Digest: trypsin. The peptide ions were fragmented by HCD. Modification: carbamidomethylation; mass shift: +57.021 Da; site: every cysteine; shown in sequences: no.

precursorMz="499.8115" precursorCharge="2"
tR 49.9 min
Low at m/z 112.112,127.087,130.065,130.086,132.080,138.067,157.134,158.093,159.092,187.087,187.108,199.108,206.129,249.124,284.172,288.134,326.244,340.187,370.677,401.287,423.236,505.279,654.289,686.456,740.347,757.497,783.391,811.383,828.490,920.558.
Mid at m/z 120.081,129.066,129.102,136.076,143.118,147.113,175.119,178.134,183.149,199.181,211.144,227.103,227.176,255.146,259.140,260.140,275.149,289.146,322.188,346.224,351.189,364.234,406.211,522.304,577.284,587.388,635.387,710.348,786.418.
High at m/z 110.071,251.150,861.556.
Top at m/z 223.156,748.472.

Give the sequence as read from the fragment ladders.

The 2+ precursor at m/z 499.8115 corresponds to a neutral mass of 997.608 Da.

Reading from the C-terminal end, the y series starts at water plus a proton (19.018):
y1 175.119: +156.101 = R
y3 423.236: +248.117 = tentatively F + T, order unknown
y4 522.304: +99.068 = V
y5 635.387: +113.083 = L/I
y6 748.472: +113.085 = L/I
y7 861.556: +113.084 = L/I
What is left from the last y ion to MH+: 137.06 = H

The b-ion series, read from the N-terminus, with a start of 1.007 (one proton):
b2 251.150: +250.143 = tentatively H + L/I, order unknown
b3 364.234: +113.084 = L/I

So far the sequence reads HLLLV<gap 248.117>R, with masses in place of the unread parts. Read L as L or I.

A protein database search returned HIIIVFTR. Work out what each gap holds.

248.117 Da is FT, whose residues add up to 248.116.
Its calculated mass is 997.607 Da, and the precursor gives 997.608.

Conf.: confident
Labelled peaks: y6 (748.472), a2 (223.156), y7 (861.556), b2 (251.150), imm H (110.071), y5 (635.387), y1 (175.119), b3-H2O (346.224), int. II (227.176), y4 (522.304), imm F (120.081), b3 (364.234), int. II-CO (199.181), y3-NH3 (406.211), y2-NH3 (259.140), y1-NH3 (158.093), int. IIV (326.244), y3 (423.236), y4-NH3 (505.279), int. FT (249.124)